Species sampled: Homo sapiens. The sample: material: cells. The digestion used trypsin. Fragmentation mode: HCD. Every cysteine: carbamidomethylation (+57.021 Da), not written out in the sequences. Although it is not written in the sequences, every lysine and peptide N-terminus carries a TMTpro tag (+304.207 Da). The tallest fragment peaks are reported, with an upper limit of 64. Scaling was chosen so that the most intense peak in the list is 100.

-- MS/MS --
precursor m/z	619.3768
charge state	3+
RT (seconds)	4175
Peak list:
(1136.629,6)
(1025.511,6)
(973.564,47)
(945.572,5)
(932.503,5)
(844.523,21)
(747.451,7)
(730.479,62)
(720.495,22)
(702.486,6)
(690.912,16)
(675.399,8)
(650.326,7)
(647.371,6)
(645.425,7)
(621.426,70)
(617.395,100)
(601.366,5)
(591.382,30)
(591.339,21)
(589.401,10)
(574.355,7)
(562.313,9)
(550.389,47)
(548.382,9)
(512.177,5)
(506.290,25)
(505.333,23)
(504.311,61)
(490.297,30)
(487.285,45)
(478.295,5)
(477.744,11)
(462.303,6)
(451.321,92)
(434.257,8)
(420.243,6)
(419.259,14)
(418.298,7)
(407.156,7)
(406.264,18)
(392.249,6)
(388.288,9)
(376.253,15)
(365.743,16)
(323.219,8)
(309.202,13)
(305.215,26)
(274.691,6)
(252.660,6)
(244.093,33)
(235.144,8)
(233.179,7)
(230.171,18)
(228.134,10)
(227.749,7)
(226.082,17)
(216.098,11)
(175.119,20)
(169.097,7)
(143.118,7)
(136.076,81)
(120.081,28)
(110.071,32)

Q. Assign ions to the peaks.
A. 451.32 y1, 550.39 y2, 621.43 y3, 720.50 y4, 376.25 b1, 504.31 b2, 617.40 b3, 730.48 b4, 844.52 b5, 973.56 b6, 1136.63 b7, 702.49 y4-18, 487.29 b2-17, 589.40 a3, 945.57 a6, 216.10 int. NE-28, 226.08 int. NE-18, 228.13 int. LN, 244.09 int. NE, 407.16 int. NEY, 136.08 Y immonium, 305.22 whole tag

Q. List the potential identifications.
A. AQLLNEYVAVK
Confidence in the match: almost certain

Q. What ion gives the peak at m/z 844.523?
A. m/z 844.523 is b5: the first 5 residues (AQLLN), charge 1+.

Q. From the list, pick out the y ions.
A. y1, y2, y3 and y4.

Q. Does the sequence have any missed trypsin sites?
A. The peptide contains none.